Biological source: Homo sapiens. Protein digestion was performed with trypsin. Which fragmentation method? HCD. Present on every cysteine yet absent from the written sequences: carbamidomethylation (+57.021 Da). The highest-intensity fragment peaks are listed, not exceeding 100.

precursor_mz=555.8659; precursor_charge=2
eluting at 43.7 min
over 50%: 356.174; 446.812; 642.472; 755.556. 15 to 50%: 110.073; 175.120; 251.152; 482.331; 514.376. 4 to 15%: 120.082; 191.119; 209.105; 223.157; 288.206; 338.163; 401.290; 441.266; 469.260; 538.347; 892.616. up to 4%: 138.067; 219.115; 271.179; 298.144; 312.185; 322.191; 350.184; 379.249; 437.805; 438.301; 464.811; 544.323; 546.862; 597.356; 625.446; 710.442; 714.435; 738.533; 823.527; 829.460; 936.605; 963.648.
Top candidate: FAHLKLLLR (99%)
Molecular formula: C54H91N15O10 | Share of listed intensity explained: 94% | Protein's organism: Homo sapiens | Precursor neutral mass: 1109.717 Da
Peak assignments: immonium H 110.07 | immonium F 120.08 | y1+ 175.12 | a2+ 191.12 | int AH 209.11 | b2+ 219.12 | int HL-CO 223.16 | int HL 251.15 | y2-NH3+ 271.18 | y2+ 288.21 | int AHL 322.19 | b3-H2O+ 338.16 | b3+ 356.17 | int HLK 379.25 | y3+ 401.29 | y7-NH3++ 438.30 | a4+ 441.27 | y7++ 446.81 | b4+ 469.26 | y8++ 482.33 | y4+ 514.38 | precursor-H2O++ 546.86 | b5+ 597.36 | y5-NH3+ 625.45 | y5+ 642.47 | b6+ 710.44 | y6-NH3+ 738.53 | y6+ 755.56 | b7+ 823.53 | y7+ 892.62 | b8+ 936.61 | y8+ 963.65